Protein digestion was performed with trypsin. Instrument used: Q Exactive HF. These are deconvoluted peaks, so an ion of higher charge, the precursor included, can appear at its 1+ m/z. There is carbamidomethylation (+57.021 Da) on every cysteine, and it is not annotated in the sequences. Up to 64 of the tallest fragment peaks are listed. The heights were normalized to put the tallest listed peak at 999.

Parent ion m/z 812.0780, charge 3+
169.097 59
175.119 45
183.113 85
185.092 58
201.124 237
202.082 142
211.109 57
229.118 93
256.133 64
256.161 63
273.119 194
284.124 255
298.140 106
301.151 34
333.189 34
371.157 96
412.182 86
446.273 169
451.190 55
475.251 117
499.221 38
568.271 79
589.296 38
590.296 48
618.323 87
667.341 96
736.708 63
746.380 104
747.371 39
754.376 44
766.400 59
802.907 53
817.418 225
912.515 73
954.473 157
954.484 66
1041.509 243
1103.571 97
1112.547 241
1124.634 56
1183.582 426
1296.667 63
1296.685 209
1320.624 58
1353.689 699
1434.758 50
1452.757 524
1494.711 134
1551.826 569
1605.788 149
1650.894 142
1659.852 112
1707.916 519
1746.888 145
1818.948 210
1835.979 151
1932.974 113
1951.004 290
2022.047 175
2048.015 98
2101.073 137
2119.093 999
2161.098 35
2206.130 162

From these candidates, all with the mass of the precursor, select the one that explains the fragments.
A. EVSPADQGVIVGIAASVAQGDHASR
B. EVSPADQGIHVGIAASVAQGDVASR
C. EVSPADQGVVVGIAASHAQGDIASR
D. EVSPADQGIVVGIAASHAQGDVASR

The answer is EVSPADQGVVVGIAASHAQGDIASR, option C. For the b and y ions, the match counts are 12 for A, 11 for B, 23 for C and 11 for D.

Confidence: probable
Explained peaks: 175.119 -> y1, 333.189 -> y3, 446.273 -> y4, 618.323 -> y6, 746.380 -> y7, 817.418 -> y8, 954.473 -> y9, 1041.509 -> y10, 1112.547 -> y11, 1183.582 -> y12, 1296.667 -> y13, 1353.689 -> y14, 1452.757 -> y15, 1551.826 -> y16, 1650.894 -> y17, 1707.916 -> y18, 1835.979 -> y19, 1951.004 -> y20, 2022.047 -> y21, 2119.093 -> y22, 2206.130 -> y23, 1103.571 -> y23(2+), 229.118 -> b2, 301.151 -> y6-NH3(2+), 1434.758 -> y15-H2O, 1818.948 -> y19-NH3, 2101.073 -> y22-H2O, 211.109 -> b2-H2O, 298.140 -> b3-H2O, 201.124 -> a2, 169.097 -> int. PA, 185.092 -> int. SP, 284.124 -> int. PAD, 371.157 -> int. SPAD, 412.182 -> int. PADQ, 568.271 -> int. PADQGV